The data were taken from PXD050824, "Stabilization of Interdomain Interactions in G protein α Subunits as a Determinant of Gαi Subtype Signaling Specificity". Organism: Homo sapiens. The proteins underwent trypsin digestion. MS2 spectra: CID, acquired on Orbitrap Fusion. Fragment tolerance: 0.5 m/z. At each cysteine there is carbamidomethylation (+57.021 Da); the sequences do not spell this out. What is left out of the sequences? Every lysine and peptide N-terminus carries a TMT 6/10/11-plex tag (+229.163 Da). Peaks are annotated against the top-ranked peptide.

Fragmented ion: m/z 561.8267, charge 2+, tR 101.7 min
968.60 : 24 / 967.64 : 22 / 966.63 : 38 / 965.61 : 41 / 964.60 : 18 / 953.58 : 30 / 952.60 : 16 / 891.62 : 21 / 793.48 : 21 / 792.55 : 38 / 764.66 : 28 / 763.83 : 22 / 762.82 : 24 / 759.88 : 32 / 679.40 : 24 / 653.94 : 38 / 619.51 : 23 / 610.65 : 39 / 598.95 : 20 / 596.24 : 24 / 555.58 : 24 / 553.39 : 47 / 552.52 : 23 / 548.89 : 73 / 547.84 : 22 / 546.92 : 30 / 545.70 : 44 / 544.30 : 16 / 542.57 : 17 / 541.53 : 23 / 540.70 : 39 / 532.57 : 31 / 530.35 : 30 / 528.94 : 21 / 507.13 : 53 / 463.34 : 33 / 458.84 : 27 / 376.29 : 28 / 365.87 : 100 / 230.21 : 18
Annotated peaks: 679.40 -> b_5; 792.55 -> b_6 +L; 891.62 -> b_7 +V; 793.48 -> b_6 iso1
Sequence: GSFSALVGR (prob. 90%)
Chemical formula: C47[13C]4H84N13[15N]O14 | Bonds covered: 3 of 8 | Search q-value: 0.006 | Source protein: Cullin-4A (CUL4A, Q13619) | Taxon: Homo sapiens | Order taken from the database: G1-A5, G8-R9